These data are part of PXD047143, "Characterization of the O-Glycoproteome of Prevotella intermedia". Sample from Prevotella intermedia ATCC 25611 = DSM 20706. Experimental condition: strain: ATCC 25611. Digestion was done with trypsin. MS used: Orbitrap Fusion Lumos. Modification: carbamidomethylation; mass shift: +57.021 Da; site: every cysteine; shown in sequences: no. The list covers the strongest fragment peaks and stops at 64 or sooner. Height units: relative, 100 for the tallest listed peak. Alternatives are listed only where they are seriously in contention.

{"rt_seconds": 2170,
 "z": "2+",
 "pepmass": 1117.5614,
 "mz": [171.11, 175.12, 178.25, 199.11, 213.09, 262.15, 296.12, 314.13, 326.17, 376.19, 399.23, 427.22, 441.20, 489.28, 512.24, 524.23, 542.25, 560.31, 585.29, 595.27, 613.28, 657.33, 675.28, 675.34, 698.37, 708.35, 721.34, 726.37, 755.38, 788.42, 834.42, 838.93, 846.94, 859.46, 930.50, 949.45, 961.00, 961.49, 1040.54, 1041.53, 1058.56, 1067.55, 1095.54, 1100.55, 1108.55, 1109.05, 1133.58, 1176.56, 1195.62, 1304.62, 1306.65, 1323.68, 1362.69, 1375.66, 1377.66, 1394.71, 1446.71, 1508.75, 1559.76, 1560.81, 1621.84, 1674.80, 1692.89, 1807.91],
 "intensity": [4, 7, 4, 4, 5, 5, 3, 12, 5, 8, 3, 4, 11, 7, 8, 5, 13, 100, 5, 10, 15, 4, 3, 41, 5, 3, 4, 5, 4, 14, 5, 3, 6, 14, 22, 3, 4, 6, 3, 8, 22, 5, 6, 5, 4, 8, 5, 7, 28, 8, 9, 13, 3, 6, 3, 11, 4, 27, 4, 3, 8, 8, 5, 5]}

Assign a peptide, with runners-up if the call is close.
TPDLDAINAQHQAALDALNSR
How sure: almost certain

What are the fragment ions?
175.12 y1 | 262.15 y2 | 376.19 y3 | 489.28 y4 | 560.31 y5 | 675.34 y6 | 788.42 y7 | 859.46 y8 | 930.50 y9 | 1058.56 y10 | 1195.62 y11 | 1323.68 y12 | 1394.71 y13 | 1508.75 y14 | 1621.84 y15 | 1692.89 y16 | 846.94 y16^2 | 1807.91 y17 | 961.00 y18^2 | 199.11 b2 | 314.13 b3 | 427.22 b4 | 542.25 b5 | 613.28 b6 | 726.37 b7 | 1176.56 b11 | 1304.62 b12 | 1375.66 b13 | 1446.71 b14 | 1674.80 b16 | 657.33 y6-H2O | 1040.54 y10-H2O | 1041.53 y10-NH3 | 1306.65 y12-NH3 | 296.12 b3-H2O | 524.23 b5-H2O | 595.27 b6-H2O | 708.35 b7-H2O | 171.11 a2 | 399.23 a4 | 585.29 a6 | 698.37 a7 | 1108.55 p-H2O^2 | 1109.05 p-NH3^2 | 213.09 PD internal | 326.17 PDL internal | 441.20 PDLD internal | 512.24 PDLDA internal | 961.49 y18^2 M+1